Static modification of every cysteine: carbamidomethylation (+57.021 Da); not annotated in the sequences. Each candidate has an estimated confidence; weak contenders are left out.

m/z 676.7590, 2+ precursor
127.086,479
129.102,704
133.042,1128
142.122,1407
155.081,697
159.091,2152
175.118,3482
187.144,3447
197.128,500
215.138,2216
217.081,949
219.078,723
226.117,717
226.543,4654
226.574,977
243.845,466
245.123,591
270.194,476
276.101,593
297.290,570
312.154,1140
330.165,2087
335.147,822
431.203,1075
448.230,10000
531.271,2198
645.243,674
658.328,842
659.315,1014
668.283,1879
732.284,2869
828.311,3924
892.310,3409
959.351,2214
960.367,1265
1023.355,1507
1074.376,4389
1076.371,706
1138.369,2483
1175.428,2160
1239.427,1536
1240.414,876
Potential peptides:
1. ITDMCSM[Oxidation]YCR (very strong)
Error: +0.4 ppm
Bond coverage: 8 of 9
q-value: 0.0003
Precursor neutral mass: 1351.503 Da
Cleavage: one end was not made by the enzyme
Order taken from the database: M7-Y8
Fragment assignments: y1 (175.118); y2 (335.147); y4 (645.243); y5 (732.284); y6 (892.310); y7 (1023.355); y8 (1138.369); y9 (1239.427); b2 (215.138); b3 (330.165); y5-CH4SO (668.283); y6-CH4SO (828.311); y7-CH4SO (959.351); y8-CH4SO (1074.376); y9-CH4SO (1175.428); b2-H2O (197.128); b3-H2O (312.154); a2 (187.144); imm. C(cam) (133.042)

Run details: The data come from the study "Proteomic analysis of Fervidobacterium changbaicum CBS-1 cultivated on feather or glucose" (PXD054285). Origin (species): Fervidobacterium changbaicum. Experimental condition: strain: CBS-1; genome: CP026721. Protein cleavage by trypsin. Note that the instrument was Orbitrap Exploris 480.